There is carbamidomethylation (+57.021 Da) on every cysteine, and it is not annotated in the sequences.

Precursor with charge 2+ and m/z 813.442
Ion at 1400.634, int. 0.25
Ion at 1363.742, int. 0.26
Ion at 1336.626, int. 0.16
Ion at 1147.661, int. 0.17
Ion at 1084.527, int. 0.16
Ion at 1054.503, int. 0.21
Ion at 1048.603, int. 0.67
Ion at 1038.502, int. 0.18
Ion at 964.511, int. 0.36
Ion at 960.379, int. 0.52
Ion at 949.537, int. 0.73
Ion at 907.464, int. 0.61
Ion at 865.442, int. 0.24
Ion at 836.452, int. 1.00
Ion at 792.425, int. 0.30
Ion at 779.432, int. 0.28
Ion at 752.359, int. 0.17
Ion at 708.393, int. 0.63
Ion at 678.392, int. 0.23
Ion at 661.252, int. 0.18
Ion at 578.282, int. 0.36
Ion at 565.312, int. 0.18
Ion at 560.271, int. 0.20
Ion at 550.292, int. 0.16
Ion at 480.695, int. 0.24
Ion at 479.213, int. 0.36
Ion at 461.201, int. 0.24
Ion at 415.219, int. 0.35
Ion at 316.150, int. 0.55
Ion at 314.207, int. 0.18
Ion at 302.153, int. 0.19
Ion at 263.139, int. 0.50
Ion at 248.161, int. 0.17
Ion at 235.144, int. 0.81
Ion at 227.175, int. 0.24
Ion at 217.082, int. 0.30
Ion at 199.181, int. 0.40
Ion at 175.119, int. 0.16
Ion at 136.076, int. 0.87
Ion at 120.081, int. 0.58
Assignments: 248.16 [y2], 708.39 [y6], 779.43 [y7], 836.45 [y8], 949.54 [y9], 1048.60 [y10], 1147.66 [y11], 1363.74 [y13], 263.14 [b2], 479.21 [b4], 578.28 [b5], 461.20 [b4-H2O], 560.27 [b5-H2O], 235.14 [a2], 217.08 [internal SE], 316.15 [internal VSE], 415.22 [internal VSEV], 136.08 [Imm-Y]
Candidates:
  YVSEVVIGAPYTVTK (prob. 0.99)
Formula: C76H120N16O23
Monoisotopic mass: 1624.8712 Da
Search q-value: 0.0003
Protein: ethanolamine-phosphate cytidylyltransferase (PSYICH_LOCUS7775, A0A9P0CVH2)
Taxon: Psylliodes chrysocephalus

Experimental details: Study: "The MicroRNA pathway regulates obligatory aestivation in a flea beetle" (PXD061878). The sample analysed here came from Psylliodes chrysocephalus. Sample details: material: whole body, adult females (pool of 4). Digestion protease: trypsin. Instrument: Q Exactive, HCD.